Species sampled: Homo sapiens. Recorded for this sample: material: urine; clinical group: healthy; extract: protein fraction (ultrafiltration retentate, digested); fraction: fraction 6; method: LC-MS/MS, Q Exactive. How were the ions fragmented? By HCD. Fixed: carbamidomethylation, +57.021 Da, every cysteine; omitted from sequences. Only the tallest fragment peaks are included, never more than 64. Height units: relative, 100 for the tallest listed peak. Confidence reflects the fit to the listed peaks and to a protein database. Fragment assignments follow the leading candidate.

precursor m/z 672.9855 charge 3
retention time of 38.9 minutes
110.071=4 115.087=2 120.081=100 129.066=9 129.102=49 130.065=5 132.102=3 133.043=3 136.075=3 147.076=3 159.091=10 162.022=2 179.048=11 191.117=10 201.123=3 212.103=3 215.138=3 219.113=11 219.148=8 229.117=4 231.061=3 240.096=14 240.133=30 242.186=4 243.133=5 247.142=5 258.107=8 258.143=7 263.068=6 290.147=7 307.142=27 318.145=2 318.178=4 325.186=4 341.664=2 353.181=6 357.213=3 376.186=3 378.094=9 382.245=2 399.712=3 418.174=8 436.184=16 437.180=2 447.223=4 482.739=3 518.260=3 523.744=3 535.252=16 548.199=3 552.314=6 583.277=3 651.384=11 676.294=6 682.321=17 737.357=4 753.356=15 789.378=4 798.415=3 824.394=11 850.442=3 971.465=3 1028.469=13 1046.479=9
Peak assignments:
- y1, 179.048
- y2, 307.142
- y3, 436.184
- y4, 535.252
- y5, 682.321
- y5 2+, 341.664
- y6, 753.356
- y7, 824.394
- y8, 971.465
- b2, 258.107
- b9, 1046.479
- b9 2+, 523.744
- y3-H2O, 418.174
- b2-H2O, 240.096
- b3-H2O, 353.181
- b5-H2O, 552.314
- b6-H2O, 651.384
- b7-H2O, 798.415
- b7-H2O 2+, 399.712
- b9-H2O, 1028.469
- FA-CO internal, 191.117
- VE-CO internal, 201.123
- FA internal, 219.113
- FV-CO internal, 219.148
- VE internal, 229.117
- DD internal, 231.061
- EK-H2O internal, 240.133
- LK internal, 242.186
- FV internal, 247.142
- EK internal, 258.143
- M[Oxidation]D internal, 263.068
- FAA internal, 290.147
- AVM[Oxidation] internal, 318.145
- AFV internal, 318.178
- VEK internal, 357.213
- FVE internal, 376.186
- M[Oxidation]DD internal, 378.094
- AFVE internal, 447.223
- imm(F), 120.081
- imm(C(cam)), 133.043
Call: EQLKAVM[Oxidation]DDFAAFVEKC
Confidence: 99%
Monoisotopic mass: 2015.9333 Da
Matched intensity: 76%
Protein's organism: Homo sapiens